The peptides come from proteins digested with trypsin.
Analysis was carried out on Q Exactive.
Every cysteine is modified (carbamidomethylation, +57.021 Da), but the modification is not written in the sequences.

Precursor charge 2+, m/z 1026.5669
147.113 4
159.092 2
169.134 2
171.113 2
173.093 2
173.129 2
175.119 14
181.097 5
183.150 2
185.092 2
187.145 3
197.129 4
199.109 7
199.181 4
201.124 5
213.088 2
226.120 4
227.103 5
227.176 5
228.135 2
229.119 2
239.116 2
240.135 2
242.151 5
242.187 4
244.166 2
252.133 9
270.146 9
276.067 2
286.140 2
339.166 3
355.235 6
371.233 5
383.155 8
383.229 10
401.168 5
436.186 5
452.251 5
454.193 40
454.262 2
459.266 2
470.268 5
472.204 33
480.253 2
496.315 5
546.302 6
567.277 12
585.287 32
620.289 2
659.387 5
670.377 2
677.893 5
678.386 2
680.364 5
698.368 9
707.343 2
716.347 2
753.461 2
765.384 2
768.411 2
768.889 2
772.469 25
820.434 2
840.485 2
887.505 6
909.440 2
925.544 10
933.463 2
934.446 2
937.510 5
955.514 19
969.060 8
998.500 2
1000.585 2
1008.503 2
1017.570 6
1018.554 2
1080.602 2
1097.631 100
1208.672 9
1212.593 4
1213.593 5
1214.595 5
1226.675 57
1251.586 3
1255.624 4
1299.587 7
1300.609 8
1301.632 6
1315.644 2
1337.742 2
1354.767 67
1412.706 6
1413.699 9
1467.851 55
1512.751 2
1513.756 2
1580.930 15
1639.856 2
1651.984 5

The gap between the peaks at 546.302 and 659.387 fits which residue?
Delta = 113.085; match: leucine or isoleucine (L/I) (residue mass 113.084).

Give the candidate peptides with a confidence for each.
{"DSPTAIIKEPIDIISGINR": "very high"}

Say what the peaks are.
171.11 -> int(GI) | 173.09 -> int(TA) | 173.13 -> int(IS-CO) | 175.12 -> y1+ | 181.10 -> int(PT-H2O) | 185.09 -> int(SP) | 199.11 -> int(PT) | 199.18 -> int(II-CO) | 201.12 -> int(IS) | 227.10 -> int(EP) | 227.18 -> int(II) | 228.14 -> int(IN) | 229.12 -> int(ID) | 242.19 -> int(IK) | 252.13 -> int(PTA-H2O) | 270.15 -> int(PTA) | 286.14 -> int(SPT) | 383.16 -> b4-H2O+ | 383.23 -> int(PTAI) | 401.17 -> b4+ | 454.19 -> b5-H2O+ | 459.27 -> y4+ | 472.20 -> b5+ | 496.32 -> int(PTAII) | 546.30 -> y5+ | 567.28 -> b6-H2O+ | 585.29 -> b6+ | 659.39 -> y6+ | 670.38 -> a7+ | 677.89 -> y12++ | 680.36 -> b7-H2O+ | 698.37 -> b7+ | 772.47 -> y7+ | 887.51 -> y8+ | 925.54 -> y17++ | 937.51 -> b9-H2O+ | 955.51 -> b9+ | 969.06 -> y18++ | 1000.59 -> y9+ | 1017.57 -> prec-H2O++ | 1080.60 -> y10-NH3+ | 1097.63 -> y10+ | 1208.67 -> y11-H2O+ | 1226.68 -> y11+ | 1337.74 -> y12-NH3+ | 1354.77 -> y12+ | 1467.85 -> y13+ | 1580.93 -> y14+ | 1651.98 -> y15+

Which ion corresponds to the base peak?
The peak at m/z 1097.631 is y10+: the last 10 residues (PIDIISGINR), charge 1+.